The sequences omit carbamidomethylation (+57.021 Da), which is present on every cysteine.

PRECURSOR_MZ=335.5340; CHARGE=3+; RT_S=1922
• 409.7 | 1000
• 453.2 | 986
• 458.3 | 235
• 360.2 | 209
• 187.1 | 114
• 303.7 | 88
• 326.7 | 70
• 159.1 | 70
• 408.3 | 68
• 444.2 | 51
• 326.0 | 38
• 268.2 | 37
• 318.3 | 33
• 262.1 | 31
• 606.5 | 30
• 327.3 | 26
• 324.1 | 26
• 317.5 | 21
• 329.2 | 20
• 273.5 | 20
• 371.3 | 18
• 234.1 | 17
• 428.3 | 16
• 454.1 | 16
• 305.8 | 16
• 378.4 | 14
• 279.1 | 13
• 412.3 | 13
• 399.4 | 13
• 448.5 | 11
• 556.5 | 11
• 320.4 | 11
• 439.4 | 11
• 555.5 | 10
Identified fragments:
y5: 606.5
y5^2: 303.7
y6^2 +L: 360.2
y7^2 +V: 409.7
y8^2 +S: 453.2
b2 +VS: 187.1
y8-18^2: 444.2
b3-18: 268.2
a2: 159.1
Candidate: VSVLGHVQR[+10.0083]
Confidence in the match: 99%
Formula: C37[13C]6H75N11[15N]4O12
Intensity explained: 77%
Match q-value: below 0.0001
Species: Staphylococcus aureus
Precursor neutral mass: 1003.580 Da
Residues the ladder does not order: G5-R9

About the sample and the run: Material from Staphylococcus aureus subsp. aureus str. Newman was analysed. Proteins were digested with trypsin. Acquired with CID fragmentation. Fragment masses are of low resolution, good to about 0.5 m/z.